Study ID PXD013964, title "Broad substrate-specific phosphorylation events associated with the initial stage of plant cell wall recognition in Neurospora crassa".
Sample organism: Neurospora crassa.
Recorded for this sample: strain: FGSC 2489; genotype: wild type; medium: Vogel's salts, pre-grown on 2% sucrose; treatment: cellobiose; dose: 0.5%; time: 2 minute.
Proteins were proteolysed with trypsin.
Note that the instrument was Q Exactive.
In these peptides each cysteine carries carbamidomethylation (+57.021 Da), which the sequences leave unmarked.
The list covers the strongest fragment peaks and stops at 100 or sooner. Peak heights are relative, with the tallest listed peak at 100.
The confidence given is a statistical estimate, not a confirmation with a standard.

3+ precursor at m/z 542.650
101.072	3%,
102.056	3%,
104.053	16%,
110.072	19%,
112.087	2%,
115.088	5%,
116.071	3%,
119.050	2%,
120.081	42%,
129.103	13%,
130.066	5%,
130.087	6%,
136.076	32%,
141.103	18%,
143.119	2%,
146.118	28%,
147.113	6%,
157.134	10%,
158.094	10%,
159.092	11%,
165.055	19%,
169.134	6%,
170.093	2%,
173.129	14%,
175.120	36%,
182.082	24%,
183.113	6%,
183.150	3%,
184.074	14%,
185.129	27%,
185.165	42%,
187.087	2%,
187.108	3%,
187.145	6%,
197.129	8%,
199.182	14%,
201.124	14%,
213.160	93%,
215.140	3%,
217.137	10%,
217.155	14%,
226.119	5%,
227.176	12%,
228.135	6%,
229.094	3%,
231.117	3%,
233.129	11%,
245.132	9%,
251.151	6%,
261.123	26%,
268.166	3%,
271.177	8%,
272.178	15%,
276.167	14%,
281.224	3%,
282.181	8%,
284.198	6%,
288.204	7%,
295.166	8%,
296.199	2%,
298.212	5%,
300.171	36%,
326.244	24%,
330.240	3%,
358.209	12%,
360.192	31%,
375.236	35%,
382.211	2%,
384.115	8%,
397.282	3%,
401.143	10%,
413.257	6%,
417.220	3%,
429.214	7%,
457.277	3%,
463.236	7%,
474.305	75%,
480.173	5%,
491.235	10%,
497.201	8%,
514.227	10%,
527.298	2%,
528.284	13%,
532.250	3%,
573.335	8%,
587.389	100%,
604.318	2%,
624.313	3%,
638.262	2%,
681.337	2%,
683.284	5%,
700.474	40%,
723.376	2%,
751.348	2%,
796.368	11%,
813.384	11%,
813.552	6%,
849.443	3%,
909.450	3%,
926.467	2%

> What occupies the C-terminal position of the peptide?
R, arginine.

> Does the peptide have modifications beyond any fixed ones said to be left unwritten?
No modifications to list.

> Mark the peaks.
175.120 [y1], 288.204 [y2], 375.236 [y3], 474.305 [y4], 587.389 [y5], 700.474 [y6], 813.552 [y7], 300.171 [b2], 413.257 [b3], 527.298 [b4], 813.384 [b7], 926.467 [b8], 158.094 [y1-NH3], 271.177 [y2-NH3], 358.209 [y3-NH3], 457.277 [y4-NH3], 624.313 [b5-NH3], 681.337 [b6-NH3], 796.368 [b7-NH3], 909.450 [b8-NH3], 272.178 [a2], 326.244 [internal-ILV], 401.143 [internal-NNGD], 112.087 [immonium R-NH3], 159.092 [immonium W]

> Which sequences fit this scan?
IWINNGDIILVSLR
Chance of being right: 99%

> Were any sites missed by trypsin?
No, none.